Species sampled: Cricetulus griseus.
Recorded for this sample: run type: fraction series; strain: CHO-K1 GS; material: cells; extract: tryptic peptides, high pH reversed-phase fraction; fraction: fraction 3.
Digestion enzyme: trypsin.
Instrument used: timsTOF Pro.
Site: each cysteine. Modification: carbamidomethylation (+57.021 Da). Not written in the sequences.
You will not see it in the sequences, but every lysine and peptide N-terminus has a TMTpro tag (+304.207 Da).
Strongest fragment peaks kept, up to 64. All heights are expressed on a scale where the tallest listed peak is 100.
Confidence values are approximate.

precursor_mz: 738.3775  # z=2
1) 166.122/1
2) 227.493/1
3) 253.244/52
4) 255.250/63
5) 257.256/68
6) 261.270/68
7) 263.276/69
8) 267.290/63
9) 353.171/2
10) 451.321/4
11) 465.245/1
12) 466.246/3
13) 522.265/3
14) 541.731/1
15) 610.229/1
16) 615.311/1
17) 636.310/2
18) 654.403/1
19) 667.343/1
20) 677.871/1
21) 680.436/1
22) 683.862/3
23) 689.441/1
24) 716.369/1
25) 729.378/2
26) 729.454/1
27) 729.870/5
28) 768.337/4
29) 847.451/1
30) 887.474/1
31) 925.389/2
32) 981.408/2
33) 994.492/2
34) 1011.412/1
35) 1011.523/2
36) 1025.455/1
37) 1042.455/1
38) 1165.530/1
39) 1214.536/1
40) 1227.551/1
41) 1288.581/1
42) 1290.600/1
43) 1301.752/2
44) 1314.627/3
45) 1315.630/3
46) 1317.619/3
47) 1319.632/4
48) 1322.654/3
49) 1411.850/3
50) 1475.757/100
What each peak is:
y_1 451.321
b_1 465.245
b_2 522.265
b_3 636.310
y_3 680.436
p-18^2 729.378
p-17^2 729.870
y_6-17 994.492
y_6 1011.523
b_6 1025.455
p 1475.757
Match: CGNCQTK (fairly high)
Modified residues: only the fixed ones
Calculated mass: 1474.7518 Da
Mass error: -7.7 ppm
Explained intensity: 22%
Cleavages seen: 5 of 6
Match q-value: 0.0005
From protein: N-lysine methyltransferase KMT5A (Kmt5a, A0A8C2QMN0)
Protein's organism: Cricetulus griseus
Neutral mass: 1474.740 Da